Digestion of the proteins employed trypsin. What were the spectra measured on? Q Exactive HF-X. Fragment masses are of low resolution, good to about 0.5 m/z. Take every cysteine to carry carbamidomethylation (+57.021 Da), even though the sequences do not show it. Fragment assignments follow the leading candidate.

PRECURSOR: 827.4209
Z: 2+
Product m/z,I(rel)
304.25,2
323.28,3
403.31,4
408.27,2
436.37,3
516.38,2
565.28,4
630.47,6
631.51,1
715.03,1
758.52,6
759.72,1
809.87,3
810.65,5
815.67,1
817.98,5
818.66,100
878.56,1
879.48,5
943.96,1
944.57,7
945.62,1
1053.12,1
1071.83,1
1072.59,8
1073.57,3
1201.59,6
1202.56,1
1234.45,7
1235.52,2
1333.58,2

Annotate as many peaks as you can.
y2 304.25
y3 403.31
y4 516.38
y5 630.47
y6 758.52
y7 944.57
y8 1072.59
y9 1201.59
b3-NH3 323.28
b4-NH3 436.37
b5-NH3 565.28
b7-H2O 878.56
b7-NH3 879.48
parent-H2O 2+ 818.66
y5 isotope 631.51
y7 isotope 945.62
y8 isotope 1073.57
y9 isotope 1202.56

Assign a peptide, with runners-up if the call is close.
QPNLEQWQNLVER
P(correct): 0.99

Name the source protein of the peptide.
CTP synthase (pyrG, B1XMC5, Picosynechococcus sp.), residues 271 to 283.

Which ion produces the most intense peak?
m/z 818.66 is labelled parent-H2O 2+, which refers to the whole peptide after loss of water.